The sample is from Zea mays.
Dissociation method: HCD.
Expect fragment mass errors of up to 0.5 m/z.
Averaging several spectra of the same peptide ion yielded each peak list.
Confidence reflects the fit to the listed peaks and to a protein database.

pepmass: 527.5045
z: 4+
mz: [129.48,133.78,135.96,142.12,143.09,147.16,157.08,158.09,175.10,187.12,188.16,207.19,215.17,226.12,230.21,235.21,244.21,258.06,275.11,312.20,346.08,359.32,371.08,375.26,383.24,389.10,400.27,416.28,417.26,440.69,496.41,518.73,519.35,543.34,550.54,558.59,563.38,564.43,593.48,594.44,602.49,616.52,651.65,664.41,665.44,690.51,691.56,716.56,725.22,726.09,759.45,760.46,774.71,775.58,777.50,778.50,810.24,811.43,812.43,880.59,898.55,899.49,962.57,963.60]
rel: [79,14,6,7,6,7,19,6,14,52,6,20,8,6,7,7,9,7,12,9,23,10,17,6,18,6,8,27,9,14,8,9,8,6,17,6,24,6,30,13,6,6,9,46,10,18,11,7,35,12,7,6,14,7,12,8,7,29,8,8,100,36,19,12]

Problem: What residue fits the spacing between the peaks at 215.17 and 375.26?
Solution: The gap is 160.09, which matches cysteine (C) with carbamidomethylation, residue mass 160.03.

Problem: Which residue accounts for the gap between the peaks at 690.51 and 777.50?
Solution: Peak-to-peak difference 86.99; matches serine (S), residue mass 87.03.

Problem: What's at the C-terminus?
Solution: Residue: arginine (R).

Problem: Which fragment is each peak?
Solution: {"y1-H2O or y2(2+)": 157.08, "y1": 175.10, "a2": 187.12, "b2": 215.17, "y2": 312.20, "b3": 375.26, "y3": 383.24, "y4": 496.41, "y10(2+)": 550.54, "y5": 593.48, "y5 iso1": 594.44, "y12(2+)": 651.65, "y6": 690.51, "y13(2+)": 725.22, "y7-H2O": 759.45, "y14(2+)": 774.71, "y7": 777.50, "y7 iso1": 778.50, "y15(2+)": 810.24, "b17(2+)": 898.55, "y9": 962.57, "y9 iso1": 963.60}

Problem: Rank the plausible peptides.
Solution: DVC[Carbamidomethyl]NAVFAMHGQSPPIAHR
Estimated confidence: very strong

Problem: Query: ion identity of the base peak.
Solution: That's b17(2+) at m/z 898.55, in other words the first 17 residues (DVCNAVFAMHGQSPPIA), charge 2+.

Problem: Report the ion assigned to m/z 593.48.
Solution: The m/z 593.48 peak is y5, meaning the last 5 residues (PIAHR), charge 1+.